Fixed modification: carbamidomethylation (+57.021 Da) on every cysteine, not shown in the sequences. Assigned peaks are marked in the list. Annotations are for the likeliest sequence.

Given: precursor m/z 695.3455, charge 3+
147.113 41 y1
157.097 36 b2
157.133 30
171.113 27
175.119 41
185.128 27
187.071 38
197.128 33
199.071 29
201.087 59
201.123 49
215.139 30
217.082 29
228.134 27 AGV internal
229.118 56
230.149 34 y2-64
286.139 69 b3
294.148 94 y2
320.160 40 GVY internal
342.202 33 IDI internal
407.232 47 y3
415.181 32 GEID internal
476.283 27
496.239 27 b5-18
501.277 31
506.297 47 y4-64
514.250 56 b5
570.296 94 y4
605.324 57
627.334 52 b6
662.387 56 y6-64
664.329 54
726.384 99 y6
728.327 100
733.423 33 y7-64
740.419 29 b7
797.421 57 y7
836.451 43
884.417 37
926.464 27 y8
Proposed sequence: VGEIDILSDSEEAGVYIM[Oxidation]K
Chance of being right: 0.90
Modified residues: oxidation on M18
Calculated monoisotopic mass: 2083.0031 Da
Mass error: +5.5 ppm
Bonds covered: 12 of 18
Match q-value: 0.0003
Order taken from the database: V1-G2, I4-D5, S8-E11, G14-V15

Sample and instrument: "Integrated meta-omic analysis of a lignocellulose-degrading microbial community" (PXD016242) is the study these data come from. Recorded for this sample: organism: SEM1b microbial consortium (Ruminiclostridium thermocellum, Coprothermobacter proteolyticus, Methanothermobacter thermautotrophicus and others); material: cells from culture; medium: spruce cellulose medium; time: 18 h. Peptides were produced with trypsin as the protease. Acquired on Q Exactive with HCD.